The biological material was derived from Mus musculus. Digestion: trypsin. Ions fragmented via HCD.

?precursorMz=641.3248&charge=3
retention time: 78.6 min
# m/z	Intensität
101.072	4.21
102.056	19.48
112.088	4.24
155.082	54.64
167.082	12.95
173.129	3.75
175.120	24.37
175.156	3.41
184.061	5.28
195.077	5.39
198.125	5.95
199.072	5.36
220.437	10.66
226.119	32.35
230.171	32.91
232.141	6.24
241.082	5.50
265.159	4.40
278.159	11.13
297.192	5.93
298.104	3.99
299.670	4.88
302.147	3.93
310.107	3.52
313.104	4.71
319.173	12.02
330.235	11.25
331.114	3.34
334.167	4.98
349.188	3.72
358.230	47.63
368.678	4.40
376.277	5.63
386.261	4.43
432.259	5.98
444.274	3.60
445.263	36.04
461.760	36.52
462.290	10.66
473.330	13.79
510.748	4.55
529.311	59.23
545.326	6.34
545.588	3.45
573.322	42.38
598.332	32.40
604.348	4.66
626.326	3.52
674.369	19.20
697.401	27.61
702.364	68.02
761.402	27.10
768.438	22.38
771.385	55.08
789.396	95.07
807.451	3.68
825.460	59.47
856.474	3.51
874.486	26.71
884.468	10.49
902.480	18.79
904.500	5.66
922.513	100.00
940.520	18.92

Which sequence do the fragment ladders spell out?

Precursor: m/z 641.3248; charge: 3+; neutral mass: 1920.953 Da.

y series, read from the C-terminus, starting from water plus a proton (19.018):
y1 175.120: +156.102 = R
y2 232.141: +57.021 = G
y3 319.173: +87.032 = S
y4 432.259: +113.086 = L/I
y5 529.311: +97.052 = P
Gap from the last y ion to MH+: 1392.65 = an open gap

Stepping through the b ions from the N-terminus, beginning from a proton (1.007):
b1 358.230: +357.223 = Q with the terminal +229.16
b2 445.263: +87.033 = S
b3 573.322: +128.059 = Q
b4 702.364: +129.042 = E
b5 789.396: +87.032 = S
b6 902.480: +113.084 = L/I

Joining the ladders at b 902.480 and y 529.311: 491.18 = an open gap

From these steps alone: [TMT6plex]-QSQESL(491.18 Da)PLSGR. Leu and Ile weigh the same, so both are written L.

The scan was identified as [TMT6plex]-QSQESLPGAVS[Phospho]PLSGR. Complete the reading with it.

The gap of 491.18 is PGAVS[Phospho], calculated 491.178.
Peptide mass: 1920.951 Da (calculated).

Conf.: secure, 99%
Ion assignments:
immonium Q: 101.072
immonium E: 102.056
immonium R-NH3: 112.088
int(PG): 155.082
y(1): 175.120
int(PGA): 226.119
intact tag: 230.171
y(2): 232.141
y(5)++: 265.159
y(6)-H3PO4++: 299.670
y(3)-NH3: 302.147
y(3): 319.173
a(1): 330.235
b(1): 358.230
y(4): 432.259
b(2): 445.263
y(10)-H3PO4++: 461.760
y(10)++: 510.748
y(5): 529.311
a(3): 545.326
b(3): 573.322
y(6)-H3PO4: 598.332
a(4): 674.369
y(7)-H3PO4: 697.401
b(4): 702.364
a(5): 761.402
y(8)-H3PO4: 768.438
b(5)-H2O: 771.385
b(5): 789.396
y(9)-H3PO4: 825.460
a(6): 874.486
b(6)-H2O: 884.468
b(6): 902.480
y(10)-H3PO4: 922.513